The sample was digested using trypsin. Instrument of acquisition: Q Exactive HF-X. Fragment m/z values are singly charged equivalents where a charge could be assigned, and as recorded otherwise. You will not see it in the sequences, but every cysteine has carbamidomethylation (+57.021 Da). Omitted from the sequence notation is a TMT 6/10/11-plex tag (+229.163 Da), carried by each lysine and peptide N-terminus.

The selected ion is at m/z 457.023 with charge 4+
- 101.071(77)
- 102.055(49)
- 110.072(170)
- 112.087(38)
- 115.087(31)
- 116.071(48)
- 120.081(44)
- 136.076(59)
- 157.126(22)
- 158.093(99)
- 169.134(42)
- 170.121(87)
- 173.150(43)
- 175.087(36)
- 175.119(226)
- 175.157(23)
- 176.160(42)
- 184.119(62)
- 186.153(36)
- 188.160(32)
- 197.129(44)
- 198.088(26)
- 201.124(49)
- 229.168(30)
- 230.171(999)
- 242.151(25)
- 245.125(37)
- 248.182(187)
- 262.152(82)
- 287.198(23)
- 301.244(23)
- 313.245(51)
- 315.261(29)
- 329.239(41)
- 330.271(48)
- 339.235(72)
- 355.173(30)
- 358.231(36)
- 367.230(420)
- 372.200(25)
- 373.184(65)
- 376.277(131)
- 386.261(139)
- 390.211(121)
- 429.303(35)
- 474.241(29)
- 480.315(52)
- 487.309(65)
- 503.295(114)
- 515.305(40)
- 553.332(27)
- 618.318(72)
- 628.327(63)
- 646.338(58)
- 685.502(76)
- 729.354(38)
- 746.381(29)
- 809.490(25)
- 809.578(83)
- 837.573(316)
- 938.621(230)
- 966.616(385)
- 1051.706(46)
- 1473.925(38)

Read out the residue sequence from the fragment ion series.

The precursor, m/z 457.023 with charge state 4+, has neutral mass 1824.063 Da.

From a start of water plus a proton (19.018), the y ions read from the C-terminal end:
y1 175.119: +156.101 = R
y2 262.152: +87.033 = S
y3 390.211: +128.059 = Q
y4 503.295: +113.084 = L/I
y5 618.318: +115.023 = D
y6 746.381: +128.063 = Q
Remainder from the last y ion to MH+: 1078.69 = a gap, left open

In the b series, reading runs from the N-terminus and begins at a proton (1.007):
b1 367.230: +366.223 = H with the terminal +229.16
b2 480.315: +113.085 = L/I
b3 837.573: +357.258 = K(+229.16)
b4 966.616: +129.043 = E

The complement of y 746.381 lies 113.08 from b 966.616: L/I

The matched peptide is HLKEIQDLQSR, calculated mass 1824.062 Da. The mass differences alone cannot distinguish L from I.

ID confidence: very strong
Ions assigned: y1 175.119, y2 262.152, y3 390.211, y4 503.295, y5 618.318, y6 746.381, b1 367.230, b1++ 184.119, b2 480.315, b3 837.573, b4 966.616, y1-NH3 158.093, y2-NH3 245.125, y3-H2O 372.200, y3-NH3 373.184, y6-NH3 729.354, a1 339.235, a3 809.578, a4 938.621, IQ internal 242.151, KE internal 487.309, Q immonium 101.071, E immonium 102.055, H immonium 110.072, R-NH3 immonium 112.087, whole tag 230.171